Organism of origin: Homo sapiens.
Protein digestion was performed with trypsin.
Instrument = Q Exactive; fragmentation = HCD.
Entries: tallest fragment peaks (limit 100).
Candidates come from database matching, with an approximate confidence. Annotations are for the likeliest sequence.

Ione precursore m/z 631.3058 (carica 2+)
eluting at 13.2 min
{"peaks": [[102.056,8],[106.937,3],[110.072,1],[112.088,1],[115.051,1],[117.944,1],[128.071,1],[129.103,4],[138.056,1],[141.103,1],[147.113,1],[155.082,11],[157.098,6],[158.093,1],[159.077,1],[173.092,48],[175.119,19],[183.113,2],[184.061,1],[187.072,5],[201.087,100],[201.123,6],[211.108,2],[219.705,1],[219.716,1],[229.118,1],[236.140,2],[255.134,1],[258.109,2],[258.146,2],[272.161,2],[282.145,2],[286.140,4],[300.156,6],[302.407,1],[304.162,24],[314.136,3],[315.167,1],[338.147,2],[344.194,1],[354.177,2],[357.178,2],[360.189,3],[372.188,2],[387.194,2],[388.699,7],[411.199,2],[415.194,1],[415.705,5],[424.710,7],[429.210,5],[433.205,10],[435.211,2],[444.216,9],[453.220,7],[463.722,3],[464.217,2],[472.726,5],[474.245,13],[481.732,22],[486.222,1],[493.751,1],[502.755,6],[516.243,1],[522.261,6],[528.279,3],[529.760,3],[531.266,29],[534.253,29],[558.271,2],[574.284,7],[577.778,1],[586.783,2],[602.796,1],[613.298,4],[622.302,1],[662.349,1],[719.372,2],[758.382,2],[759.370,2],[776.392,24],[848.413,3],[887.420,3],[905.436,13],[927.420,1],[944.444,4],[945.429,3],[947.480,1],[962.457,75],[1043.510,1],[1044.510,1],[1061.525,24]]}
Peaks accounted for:
| m/z | ion |
|---|---|
| 175.12 | y1 +R |
| 304.16 | y2 +E |
| 433.21 | y3 +E |
| 534.25 | y4 +T |
| 776.39 | y5 +K[GG] |
| 388.70 | y5^2+ |
| 905.44 | y6 +E |
| 453.22 | y6^2+ |
| 962.46 | y7 +G |
| 481.73 | y7^2+ |
| 1061.53 | y8 +V |
| 531.27 | y8^2+ |
| 201.09 | b2 +AE |
| 300.16 | b3 +V |
| 357.18 | b4 +G |
| 486.22 | b5 +E |
| 158.09 | y1-NH3 |
| 415.19 | y3-H2O |
| 516.24 | y4-H2O |
| 758.38 | y5-H2O |
| 759.37 | y5-NH3 |
| 887.42 | y6-H2O |
| 444.22 | y6-H2O^2+ |
| 944.44 | y7-H2O |
| 945.43 | y7-NH3 |
| 472.73 | y7-H2O^2+ |
| 1043.51 | y8-H2O |
| 522.26 | y8-H2O^2+ |
| 586.78 | y9-H2O^2+ |
| 282.15 | b3-H2O |
| 173.09 | a2 |
| 272.16 | a3 |
| 622.30 | prec-H2O^2+ |
| 129.10 | int. VG-CO |
| 157.10 | int. VG |
| 159.08 | int. GE-CO |
| 187.07 | int. GE |
| 201.12 | int. EV-CO |
| 211.11 | int. EV-H2O |
| 229.12 | int. EV |
| 286.14 | int. EVG |
| 344.19 | int. K[GG]T |
| 354.18 | int. EK[GG]-H2O |
| 372.19 | int. EK[GG] |
| 411.20 | int. GEK[GG]-H2O |
| 429.21 | int. GEK[GG] |
| 528.28 | int. VGEK[GG] |
| 102.06 | Imm-E |
| 112.09 | Imm-R-NH3 |
| 1044.51 | y8-H2O M+1 |
Interpretation: AEVGEK[GG]TEER 99%
Modified residues: a diglycine remnant of ubiquitin on K6; Monoisotopic mass: 1260.5946 Da; Mass error: +1.9 ppm; Explained intensity: 83%; Bond coverage: 8 of 9; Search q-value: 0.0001; Taxon: Homo sapiens; Precursor neutral mass: 1260.597 Da